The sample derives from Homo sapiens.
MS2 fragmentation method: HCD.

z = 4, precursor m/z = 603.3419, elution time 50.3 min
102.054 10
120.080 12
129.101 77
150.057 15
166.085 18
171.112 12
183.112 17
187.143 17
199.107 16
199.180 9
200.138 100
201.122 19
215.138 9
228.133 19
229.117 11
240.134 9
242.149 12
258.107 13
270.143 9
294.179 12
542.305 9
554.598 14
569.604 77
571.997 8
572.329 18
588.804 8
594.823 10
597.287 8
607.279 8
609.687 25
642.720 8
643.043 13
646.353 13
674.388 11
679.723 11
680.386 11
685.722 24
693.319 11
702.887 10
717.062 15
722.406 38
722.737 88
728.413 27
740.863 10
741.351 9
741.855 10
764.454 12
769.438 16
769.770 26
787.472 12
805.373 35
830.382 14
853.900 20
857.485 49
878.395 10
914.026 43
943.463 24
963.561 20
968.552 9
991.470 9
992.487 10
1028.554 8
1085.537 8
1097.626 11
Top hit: NLQEVLGEEKLKEILKEREL
Match confidence: 0.90
Calculated mass: 2409.3479 Da; Mass error: -3.9 ppm; Intensity explained: 30%; Bond coverage: 8 of 19; From protein: Tyrosine--tRNA ligase, cytoplasmic (YARS1, P54577); Position in protein: 17-36; Taxon: Homo sapiens
Fragment assignments:
ion	m/z
immonium E	102.054
a2	200.138
b2	228.133
y14(3+)	571.997
y15(3+)	609.687
y16(3+)	642.720
y5	674.388
y17(3+)	685.722
y18(3+)	728.413
y12(2+)	764.454
y6	787.472
y14(2+)	857.485
y15(2+)	914.026
y16(2+)	963.561